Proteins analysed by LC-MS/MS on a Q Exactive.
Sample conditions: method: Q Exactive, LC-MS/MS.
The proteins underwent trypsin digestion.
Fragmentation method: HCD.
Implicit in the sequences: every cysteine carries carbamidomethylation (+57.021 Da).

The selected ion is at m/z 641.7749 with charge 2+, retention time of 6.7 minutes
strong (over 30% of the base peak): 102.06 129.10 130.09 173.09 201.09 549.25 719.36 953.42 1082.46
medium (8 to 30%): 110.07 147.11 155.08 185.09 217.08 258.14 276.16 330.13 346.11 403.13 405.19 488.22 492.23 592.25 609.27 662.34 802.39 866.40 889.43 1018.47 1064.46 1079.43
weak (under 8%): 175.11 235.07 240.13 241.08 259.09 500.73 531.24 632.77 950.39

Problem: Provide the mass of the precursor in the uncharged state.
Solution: 1281.535 Da, i.e. (m/z − 1.00728) × 2.

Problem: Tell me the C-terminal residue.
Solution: Lysine, symbol K.

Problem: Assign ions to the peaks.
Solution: 147.11 y1 +K, 276.16 y2 +E, 405.19 y3 +E, 492.23 y4 +S, 549.25 y5 +G, 662.34 y6 +I, 719.36 y7 +G, 866.40 y8 +M[Oxidation], 953.42 y9 +S, 1082.46 y10 +E, 201.09 b2 +AE, 330.13 b3 +E, 129.10 y1-H2O, 130.09 y1-NH3, 258.14 y2-H2O, 531.24 y5-H2O, 889.43 y9-CH4SO, 1018.47 y10-CH4SO, 1064.46 y10-H2O, 173.09 a2, 632.77 parent-H2O++, 217.08 int ES, 235.07 int SM[Oxidation], 241.08 int EE-H2O, 259.09 int EE, 102.06 E immonium

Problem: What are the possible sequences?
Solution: AEESM[Oxidation]GIGSEEK
Probability: 0.99